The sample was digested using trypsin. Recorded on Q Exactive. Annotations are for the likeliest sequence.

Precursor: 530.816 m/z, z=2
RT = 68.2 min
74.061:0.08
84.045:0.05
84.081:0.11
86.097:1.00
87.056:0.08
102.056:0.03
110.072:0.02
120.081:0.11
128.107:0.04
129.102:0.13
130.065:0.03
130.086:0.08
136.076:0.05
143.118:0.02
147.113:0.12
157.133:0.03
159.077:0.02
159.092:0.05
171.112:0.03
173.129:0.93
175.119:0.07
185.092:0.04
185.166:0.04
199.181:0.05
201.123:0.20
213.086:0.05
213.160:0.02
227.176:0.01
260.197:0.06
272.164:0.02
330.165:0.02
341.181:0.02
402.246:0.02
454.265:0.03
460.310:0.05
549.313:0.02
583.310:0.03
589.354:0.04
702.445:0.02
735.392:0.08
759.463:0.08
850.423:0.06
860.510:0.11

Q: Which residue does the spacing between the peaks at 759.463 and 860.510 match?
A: Taking the difference yields 101.047, in agreement with threonine (T), residue mass 101.048.

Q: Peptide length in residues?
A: Number of residues: 10.

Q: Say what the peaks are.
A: imm(T) 74.061, imm(E-H2O) 84.045, imm(K-NH3) 84.081, imm(L/I) 86.097, imm(E) 102.056, y1-H2O 129.102, y1-NH3 130.086, internal-GL-CO 143.118, y1 147.113, internal-TG 159.077, internal-GL 171.112, a2 173.129, internal-LI-CO 199.181, b2 201.123, internal-LI 227.176, y2 260.197, internal-LES 330.165, b4-H2O 341.181, b5-H2O 454.265, y4 460.310, b6-H2O 583.310, y5 589.354, y6 702.445, y7 759.463, y8 860.510

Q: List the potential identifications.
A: SLTGLESLIK (0.99)
Probably co-isolated: IPDWFLNR, charge 2, m/z 530.78; its peaks: y1 175.119, y3 402.246, y4 549.313, y5 735.392, y6 850.423